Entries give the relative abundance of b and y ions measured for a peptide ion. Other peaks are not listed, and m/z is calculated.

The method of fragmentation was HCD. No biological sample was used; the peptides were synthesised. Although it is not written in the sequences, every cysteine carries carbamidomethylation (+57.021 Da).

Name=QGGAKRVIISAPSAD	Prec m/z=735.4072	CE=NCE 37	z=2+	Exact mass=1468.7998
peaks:
- Mz 389.167 | relInt 1.00 | ion y4
- Mz 1081.648 | relInt 0.46 | ion b11
- Mz 292.114 | relInt 0.17 | ion y3
- Mz 205.082 | relInt 0.16 | ion y2
- Mz 923.578 | relInt 0.16 | ion b9
- Mz 1010.611 | relInt 0.13 | ion b10
- Mz 810.494 | relInt 0.11 | ion b8
- Mz 134.045 | relInt 0.09 | ion y1
- Mz 460.204 | relInt 0.07 | ion y5
- Mz 598.342 | relInt 0.06 | ion b6
- Mz 405.751 | relInt 0.05 | ion b8++
- Mz 697.410 | relInt 0.05 | ion b7
- Mz 541.327 | relInt 0.04 | ion b11++
- Mz 1028.573 | relInt 0.04 | ion y10
- Mz 243.109 | relInt 0.02 | ion b3
- Mz 1265.732 | relInt 0.02 | ion b13

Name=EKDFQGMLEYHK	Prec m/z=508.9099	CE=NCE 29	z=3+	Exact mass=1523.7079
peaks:
- Mz 689.362 | relInt 1.00 | ion y5
- Mz 705.320 | relInt 0.69 | ion b6
- Mz 576.278 | relInt 0.64 | ion y4
- Mz 877.424 | relInt 0.50 | ion y7
- Mz 447.235 | relInt 0.33 | ion y3
- Mz 284.172 | relInt 0.28 | ion y2
- Mz 836.361 | relInt 0.28 | ion b7
- Mz 520.240 | relInt 0.27 | ion b4
- Mz 345.184 | relInt 0.24 | ion y5++
- Mz 324.653 | relInt 0.18 | ion b5++
- Mz 820.402 | relInt 0.17 | ion y6
- Mz 147.113 | relInt 0.13 | ion y1
- Mz 353.164 | relInt 0.12 | ion b6++
- Mz 373.172 | relInt 0.11 | ion b3
- Mz 439.215 | relInt 0.11 | ion y7++
- Mz 410.705 | relInt 0.10 | ion y6++
- Mz 689.808 | relInt 0.07 | ion b11++
- Mz 258.145 | relInt 0.06 | ion b2
- Mz 648.299 | relInt 0.05 | ion b5
- Mz 634.292 | relInt 0.04 | ion y10++
- Mz 224.121 | relInt 0.03 | ion y3++
- Mz 576.779 | relInt 0.03 | ion y9++
- Mz 1241.551 | relInt 0.03 | ion b10
- Mz 949.445 | relInt 0.02 | ion b8
- Mz 475.226 | relInt 0.01 | ion b8++
- Mz 1005.482 | relInt 0.01 | ion y8
- Mz 1078.487 | relInt 0.01 | ion b9

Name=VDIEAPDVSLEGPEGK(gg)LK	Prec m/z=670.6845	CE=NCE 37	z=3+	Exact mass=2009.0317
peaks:
- Mz 842.473 | relInt 1.00 | ion y7
- Mz 971.516 | relInt 0.55 | ion y8
- Mz 785.452 | relInt 0.39 | ion y6
- Mz 559.356 | relInt 0.36 | ion y4
- Mz 1171.632 | relInt 0.36 | ion y10
- Mz 215.103 | relInt 0.35 | ion b2
- Mz 1084.600 | relInt 0.24 | ion y9
- Mz 147.113 | relInt 0.17 | ion y1
- Mz 260.197 | relInt 0.15 | ion y2
- Mz 528.266 | relInt 0.15 | ion b5
- Mz 688.399 | relInt 0.14 | ion y5
- Mz 393.229 | relInt 0.13 | ion y6++
- Mz 741.894 | relInt 0.13 | ion y13++
- Mz 502.335 | relInt 0.11 | ion y3
- Mz 328.187 | relInt 0.10 | ion b3
- Mz 457.229 | relInt 0.10 | ion b4
- Mz 1270.700 | relInt 0.09 | ion y11

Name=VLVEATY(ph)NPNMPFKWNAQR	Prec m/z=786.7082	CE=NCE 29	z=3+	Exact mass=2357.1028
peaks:
- Mz 213.160 | relInt 1.00 | ion b2
- Mz 959.427 | relInt 0.62 | ion y15++
- Mz 1046.553 | relInt 0.56 | ion y8
- Mz 1023.948 | relInt 0.43 | ion y16++
- Mz 694.848 | relInt 0.40 | ion y11++
- Mz 923.908 | relInt 0.39 | ion y14++
- Mz 1073.482 | relInt 0.38 | ion y17++
- Mz 873.385 | relInt 0.27 | ion y13++
- Mz 751.870 | relInt 0.22 | ion y12++
- Mz 674.337 | relInt 0.20 | ion y5
- Mz 1388.689 | relInt 0.19 | ion y11
- Mz 312.228 | relInt 0.13 | ion b3
- Mz 488.258 | relInt 0.10 | ion y4
- Mz 1177.594 | relInt 0.10 | ion y9
- Mz 175.119 | relInt 0.07 | ion y1
- Mz 374.215 | relInt 0.07 | ion y3
- Mz 802.432 | relInt 0.07 | ion y6
- Mz 441.271 | relInt 0.06 | ion b4
- Mz 523.780 | relInt 0.04 | ion y8++
- Mz 1291.636 | relInt 0.03 | ion y10
- Mz 303.178 | relInt 0.02 | ion y2
- Mz 1502.732 | relInt 0.02 | ion y12

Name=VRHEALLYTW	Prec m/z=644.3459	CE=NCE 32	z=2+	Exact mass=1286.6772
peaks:
- Mz 819.484 | relInt 1.00 | ion b7
- Mz 706.399 | relInt 0.74 | ion b6
- Mz 306.145 | relInt 0.65 | ion y2
- Mz 982.547 | relInt 0.59 | ion b8
- Mz 205.097 | relInt 0.46 | ion y1
- Mz 353.703 | relInt 0.34 | ion b6++
- Mz 410.245 | relInt 0.32 | ion b7++
- Mz 593.315 | relInt 0.24 | ion b5
- Mz 297.161 | relInt 0.13 | ion b5++
- Mz 491.777 | relInt 0.13 | ion b8++
- Mz 1083.595 | relInt 0.13 | ion b9
- Mz 522.278 | relInt 0.10 | ion b4
- Mz 542.301 | relInt 0.07 | ion b9++
- Mz 256.177 | relInt 0.04 | ion b2
- Mz 469.208 | relInt 0.04 | ion y3
- Mz 393.236 | relInt 0.03 | ion b3

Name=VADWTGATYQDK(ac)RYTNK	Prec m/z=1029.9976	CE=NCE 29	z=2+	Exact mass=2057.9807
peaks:
- Mz 1486.729 | relInt 1.00 | ion y12
- Mz 286.140 | relInt 0.87 | ion b3
- Mz 887.431 | relInt 0.80 | ion y14++
- Mz 851.473 | relInt 0.79 | ion y6
- Mz 1358.670 | relInt 0.79 | ion y10
- Mz 1257.622 | relInt 0.63 | ion y9
- Mz 794.392 | relInt 0.55 | ion y13++
- Mz 743.868 | relInt 0.48 | ion y12++
- Mz 1094.559 | relInt 0.45 | ion y8
- Mz 1587.776 | relInt 0.42 | ion y13
- Mz 966.500 | relInt 0.40 | ion y7
- Mz 944.945 | relInt 0.37 | ion y15++
- Mz 261.156 | relInt 0.31 | ion y2
- Mz 525.267 | relInt 0.28 | ion y4
- Mz 681.368 | relInt 0.28 | ion y5
- Mz 1429.707 | relInt 0.16 | ion y11
- Mz 362.203 | relInt 0.15 | ion y3
- Mz 472.219 | relInt 0.15 | ion b4
- Mz 573.267 | relInt 0.15 | ion b5
- Mz 701.325 | relInt 0.15 | ion b7
- Mz 980.463 | relInt 0.15 | ion y16++
- Mz 147.113 | relInt 0.09 | ion y1
- Mz 171.113 | relInt 0.09 | ion b2

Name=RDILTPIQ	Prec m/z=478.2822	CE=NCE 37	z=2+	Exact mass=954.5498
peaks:
- Mz 147.076 | relInt 1.00 | ion y1
- Mz 599.351 | relInt 0.74 | ion b5
- Mz 571.345 | relInt 0.29 | ion y5
- Mz 498.303 | relInt 0.24 | ion b4
- Mz 385.219 | relInt 0.16 | ion b3
- Mz 809.488 | relInt 0.14 | ion b7
- Mz 272.135 | relInt 0.13 | ion b2
- Mz 357.213 | relInt 0.13 | ion y3
- Mz 696.404 | relInt 0.09 | ion b6
- Mz 260.160 | relInt 0.07 | ion y2
- Mz 300.179 | relInt 0.04 | ion b5++

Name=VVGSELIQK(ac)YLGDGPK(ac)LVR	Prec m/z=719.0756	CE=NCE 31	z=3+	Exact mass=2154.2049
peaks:
- Mz 883.500 | relInt 1.00 | ion y8
- Mz 996.572 | relInt 0.65 | ion b9
- Mz 711.451 | relInt 0.54 | ion y6
- Mz 1159.636 | relInt 0.30 | ion b10
- Mz 826.467 | relInt 0.26 | ion b8
- Mz 654.430 | relInt 0.20 | ion y5
- Mz 199.144 | relInt 0.16 | ion b2
- Mz 175.119 | relInt 0.12 | ion y1
- Mz 698.408 | relInt 0.12 | ion b7
- Mz 498.790 | relInt 0.11 | ion b9++
- Mz 585.324 | relInt 0.11 | ion b6
- Mz 356.229 | relInt 0.10 | ion y6++
- Mz 274.187 | relInt 0.08 | ion y2
- Mz 327.719 | relInt 0.07 | ion y5++
- Mz 387.271 | relInt 0.04 | ion y3
- Mz 1329.741 | relInt 0.03 | ion b12
- Mz 472.240 | relInt 0.02 | ion b5

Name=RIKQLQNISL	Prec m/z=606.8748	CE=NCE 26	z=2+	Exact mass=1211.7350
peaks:
- Mz 497.811 | relInt 1.00 | ion b8++
- Mz 541.327 | relInt 0.52 | ion b9++
- Mz 441.269 | relInt 0.36 | ion b7++
- Mz 767.489 | relInt 0.29 | ion b6
- Mz 219.134 | relInt 0.21 | ion y2
- Mz 881.532 | relInt 0.21 | ion b7
- Mz 639.430 | relInt 0.15 | ion b5
- Mz 526.346 | relInt 0.12 | ion b4
- Mz 994.616 | relInt 0.12 | ion b8
- Mz 270.192 | relInt 0.11 | ion b2
- Mz 398.287 | relInt 0.09 | ion b3
- Mz 384.248 | relInt 0.05 | ion b6++
- Mz 446.261 | relInt 0.05 | ion y4
- Mz 332.218 | relInt 0.04 | ion y3
- Mz 132.102 | relInt 0.03 | ion y1
- Mz 687.404 | relInt 0.03 | ion y6
- Mz 1081.648 | relInt 0.03 | ion b9

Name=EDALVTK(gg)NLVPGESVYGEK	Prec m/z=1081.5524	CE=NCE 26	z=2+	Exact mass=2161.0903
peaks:
- Mz 965.457 | relInt 1.00 | ion y9
- Mz 1064.526 | relInt 0.25 | ion y10
- Mz 1197.647 | relInt 0.22 | ion b10
- Mz 1291.653 | relInt 0.12 | ion y12
- Mz 429.198 | relInt 0.09 | ion b4
- Mz 316.114 | relInt 0.07 | ion b3
- Mz 1098.579 | relInt 0.07 | ion b9
- Mz 1177.610 | relInt 0.07 | ion y11
- Mz 528.266 | relInt 0.06 | ion b5
- Mz 1634.838 | relInt 0.06 | ion y14
- Mz 871.452 | relInt 0.05 | ion b7
- Mz 496.240 | relInt 0.04 | ion y4
- Mz 682.341 | relInt 0.04 | ion y6
- Mz 867.457 | relInt 0.04 | ion y15++
- Mz 333.177 | relInt 0.03 | ion y3
- Mz 817.923 | relInt 0.03 | ion y14++
- Mz 868.405 | relInt 0.03 | ion y8
- Mz 923.999 | relInt 0.03 | ion y16++
- Mz 1533.791 | relInt 0.03 | ion y13
- Mz 629.314 | relInt 0.02 | ion b6
- Mz 959.518 | relInt 0.02 | ion y17++
- Mz 985.495 | relInt 0.02 | ion b8
- Mz 245.077 | relInt 0.01 | ion b2
- Mz 595.309 | relInt 0.01 | ion y5
- Mz 811.383 | relInt 0.01 | ion y7